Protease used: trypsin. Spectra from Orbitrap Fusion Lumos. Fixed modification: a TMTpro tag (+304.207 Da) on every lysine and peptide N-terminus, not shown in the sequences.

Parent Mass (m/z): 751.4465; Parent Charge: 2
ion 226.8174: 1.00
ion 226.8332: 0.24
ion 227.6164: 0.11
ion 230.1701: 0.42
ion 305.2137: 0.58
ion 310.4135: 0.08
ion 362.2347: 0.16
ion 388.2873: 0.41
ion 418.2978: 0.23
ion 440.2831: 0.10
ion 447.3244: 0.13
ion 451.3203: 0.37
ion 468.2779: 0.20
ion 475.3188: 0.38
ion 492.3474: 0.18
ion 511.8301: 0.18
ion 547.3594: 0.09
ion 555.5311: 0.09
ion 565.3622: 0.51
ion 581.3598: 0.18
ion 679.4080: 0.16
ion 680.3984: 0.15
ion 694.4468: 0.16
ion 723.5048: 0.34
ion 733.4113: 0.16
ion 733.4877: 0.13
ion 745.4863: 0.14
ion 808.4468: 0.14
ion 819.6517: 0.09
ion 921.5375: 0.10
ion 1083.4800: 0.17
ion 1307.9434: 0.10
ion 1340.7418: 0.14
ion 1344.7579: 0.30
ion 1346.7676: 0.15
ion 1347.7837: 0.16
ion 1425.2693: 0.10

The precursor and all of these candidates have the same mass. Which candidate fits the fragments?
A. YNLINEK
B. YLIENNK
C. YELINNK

YLIENNK, option B.

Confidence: 99%
Peaks accounted for: 305.2137 = whole tag, 440.2831 = a1, 451.3203 = y1, 468.2779 = b1, 565.3622 = y2, 581.3598 = b2, 679.4080 = y3, 694.4468 = b3, 808.4468 = y4, 921.5375 = y5